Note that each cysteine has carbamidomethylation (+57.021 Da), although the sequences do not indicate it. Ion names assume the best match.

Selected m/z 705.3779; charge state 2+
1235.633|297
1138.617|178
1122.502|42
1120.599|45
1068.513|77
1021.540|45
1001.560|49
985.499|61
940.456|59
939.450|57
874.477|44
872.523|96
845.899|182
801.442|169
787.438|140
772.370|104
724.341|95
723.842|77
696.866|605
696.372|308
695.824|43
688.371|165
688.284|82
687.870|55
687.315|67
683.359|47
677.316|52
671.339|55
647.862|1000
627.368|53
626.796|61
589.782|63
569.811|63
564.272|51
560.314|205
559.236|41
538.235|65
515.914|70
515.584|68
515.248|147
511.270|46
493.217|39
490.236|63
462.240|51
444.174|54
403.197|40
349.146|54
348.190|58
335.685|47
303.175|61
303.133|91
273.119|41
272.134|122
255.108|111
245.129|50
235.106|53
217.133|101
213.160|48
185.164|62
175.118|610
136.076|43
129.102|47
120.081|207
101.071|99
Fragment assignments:
- 175.12: y1
- 255.11: b2-NH3
- 272.13: b2
- 273.12: y2-NH3
- 403.20: b7-H2O²⁺
- 511.27: b9²⁺
- 538.24: b4
- 569.81: y10²⁺
- 647.86: y11²⁺
- 696.37: p-H2O²⁺
- 696.87: p-NH3²⁺
- 872.52: y8
- 1001.56: y9
- 1021.54: b9
- 1120.60: b10
- 1138.62: y10
- 1235.63: b11
Likeliest peptide: DRHELATVVVDR (confidence 99%)
Modifications: none | Theoretical neutral mass: 1408.7423 Da | Bonds covered: 7 of 11 | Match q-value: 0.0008 | Measured neutral mass: 1408.741 Da | Order not fixed by the main ion series: L5-V9

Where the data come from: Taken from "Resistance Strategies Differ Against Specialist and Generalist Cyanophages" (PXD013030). Experimental condition: organism: Synechococcus; treatment: cyanophage infection. Proteins were cut into peptides with trypsin. For these measurements the instrument was Q Exactive and fragmentation was done by HCD.